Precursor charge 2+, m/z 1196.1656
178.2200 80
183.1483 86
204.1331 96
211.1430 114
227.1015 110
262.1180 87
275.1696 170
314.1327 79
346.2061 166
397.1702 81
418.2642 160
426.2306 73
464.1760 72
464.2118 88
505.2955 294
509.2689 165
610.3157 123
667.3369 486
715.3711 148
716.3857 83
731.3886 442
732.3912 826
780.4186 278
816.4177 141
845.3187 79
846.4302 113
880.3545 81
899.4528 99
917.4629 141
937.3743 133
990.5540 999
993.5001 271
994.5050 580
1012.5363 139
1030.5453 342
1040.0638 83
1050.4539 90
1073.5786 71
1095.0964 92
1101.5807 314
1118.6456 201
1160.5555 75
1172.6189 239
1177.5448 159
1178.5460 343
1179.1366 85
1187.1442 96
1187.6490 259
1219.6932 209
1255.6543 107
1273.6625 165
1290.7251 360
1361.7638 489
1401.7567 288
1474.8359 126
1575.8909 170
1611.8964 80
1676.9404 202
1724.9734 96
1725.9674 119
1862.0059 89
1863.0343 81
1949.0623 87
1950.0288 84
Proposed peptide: KSVQSGQTTIAATKPIIGTYAAGK (high, 99%)
Elemental formula: C105H179N29O34 | Theoretical neutral mass: 2390.3169 Da | Intensity explained: 61% | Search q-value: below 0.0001 | Organism: Flavobacterium johnsoniae | Precursor neutral mass: 2390.317 Da
Peaks accounted for: 204.1331: y2 | 275.1696: y3 | 346.2061: y4 | 509.2689: y5 | 610.3157: y6 | 667.3369: y7 | 780.4186: y8 | 990.5540: y10 | 1118.6456: y11 | 1219.6932: y12 | 1290.7251: y13 | 1361.7638: y14 | 1474.8359: y15 | 1575.8909: y16 | 1676.9404: y17 | 1862.0059: y19 | 1949.0623: y20 | 715.3711: b7 | 816.4177: b8 | 917.4629: b9 | 1030.5453: b10 | 1101.5807: b11 | 1172.6189: b12 | 1273.6625: b13 | 1401.7567: b14 | 1611.8964: b16 | 1724.9734: b17 | 426.2306: b4-NH3 | 899.4528: b9-H2O | 1012.5363: b10-H2O | 1255.6543: b13-H2O | 1187.1442: precursor-H2O 2+ | 1187.6490: precursor-NH3 2+ | 183.1483: internal-PI-CO | 211.1430: internal-PI | 1725.9674: b17 isotope

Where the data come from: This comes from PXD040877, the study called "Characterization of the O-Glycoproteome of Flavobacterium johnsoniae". In terms of species, the sample is from Flavobacterium johnsoniae UW101. Sample conditions: strain: UW101; extract: SDS-PAGE gel bands, trypsin digest. Digest: trypsin. Data acquired on Orbitrap Fusion Lumos.